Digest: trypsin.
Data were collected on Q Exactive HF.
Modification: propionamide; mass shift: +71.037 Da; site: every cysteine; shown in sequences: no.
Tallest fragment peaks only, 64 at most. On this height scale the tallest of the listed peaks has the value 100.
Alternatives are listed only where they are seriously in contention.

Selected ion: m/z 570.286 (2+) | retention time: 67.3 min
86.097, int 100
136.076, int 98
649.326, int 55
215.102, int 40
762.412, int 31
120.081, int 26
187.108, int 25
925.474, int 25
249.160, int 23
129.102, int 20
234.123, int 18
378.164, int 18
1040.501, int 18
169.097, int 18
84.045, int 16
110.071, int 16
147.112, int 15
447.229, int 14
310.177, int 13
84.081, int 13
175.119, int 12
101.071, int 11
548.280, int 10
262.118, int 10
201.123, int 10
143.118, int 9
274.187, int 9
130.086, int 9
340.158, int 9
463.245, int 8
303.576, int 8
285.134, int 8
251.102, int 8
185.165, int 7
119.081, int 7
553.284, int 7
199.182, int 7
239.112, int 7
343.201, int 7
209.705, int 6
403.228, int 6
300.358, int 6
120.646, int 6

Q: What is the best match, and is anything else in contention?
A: VDYITTHYK - 0.99

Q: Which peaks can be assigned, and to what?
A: 147.11 is y1; 310.18 is y2; 447.23 is y3; 548.28 is y4; 649.33 is y5; 762.41 is y6; 925.47 is y7; 463.25 is y7^2; 1040.50 is y8; 215.10 is b2; 378.16 is b3; 129.10 is y1-H2O; 130.09 is y1-NH3; 187.11 is a2; 239.11 is int TH; 340.16 is int TTH; 84.08 is immonium K-NH3; 86.10 is immonium L/I; 110.07 is immonium H; 136.08 is immonium Y

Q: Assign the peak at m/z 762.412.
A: m/z: 762.412 | Ion: y6 | Description: the last 6 residues (ITTHYK), charge 1+

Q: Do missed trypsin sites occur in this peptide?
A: No missed cleavages.